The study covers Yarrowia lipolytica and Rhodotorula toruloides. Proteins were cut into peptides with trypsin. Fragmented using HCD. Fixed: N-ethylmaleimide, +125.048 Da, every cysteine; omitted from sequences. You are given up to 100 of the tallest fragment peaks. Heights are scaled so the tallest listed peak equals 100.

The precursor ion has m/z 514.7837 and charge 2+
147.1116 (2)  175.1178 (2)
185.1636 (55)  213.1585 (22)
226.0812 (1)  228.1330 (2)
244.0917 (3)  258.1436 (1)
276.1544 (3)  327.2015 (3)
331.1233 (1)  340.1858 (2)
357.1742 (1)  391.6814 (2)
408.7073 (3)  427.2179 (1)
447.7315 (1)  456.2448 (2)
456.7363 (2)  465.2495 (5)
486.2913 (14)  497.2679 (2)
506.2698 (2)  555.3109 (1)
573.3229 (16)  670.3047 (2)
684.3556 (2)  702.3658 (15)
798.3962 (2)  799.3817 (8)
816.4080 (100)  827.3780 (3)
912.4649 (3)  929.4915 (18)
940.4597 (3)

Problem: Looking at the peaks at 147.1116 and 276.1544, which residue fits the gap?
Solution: Between the peaks lies a gap of 129.0428, matching glutamate (E), for which the residue mass is 129.0426.

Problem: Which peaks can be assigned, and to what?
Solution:
147.11  y1 +K
276.15  y2 +E
486.29  y4 +PL
573.32  y5 +S
702.37  y6 +E
816.41  y7 +N
408.71  y7(2+)
929.49  y8 +L
465.25  y8(2+)
213.16  b2 +VL
327.20  b3 +N
456.24  b4 +E
258.14  y2-H2O
555.31  y5-H2O
684.36  y6-H2O
798.40  y7-H2O
799.38  y7-NH3
912.46  y8-NH3
456.74  y8-NH3(2+)
185.16  a2
506.27  prec-NH3(2+)
226.08  internal-NE-H2O
228.13  internal-LN
244.09  internal-NE
331.12  internal-NES
340.19  internal-PLE
357.17  internal-LNE
427.22  internal-ESPL

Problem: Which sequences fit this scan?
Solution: VLNESPLEK
Estimated confidence: 0.99

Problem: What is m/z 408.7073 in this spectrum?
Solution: Assignment for m/z 408.7073: y7(2+), i.e. the last 7 residues (NESPLEK), charge 2+.

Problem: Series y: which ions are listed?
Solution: y1, y2, y4, y5, y6, y7 and y8.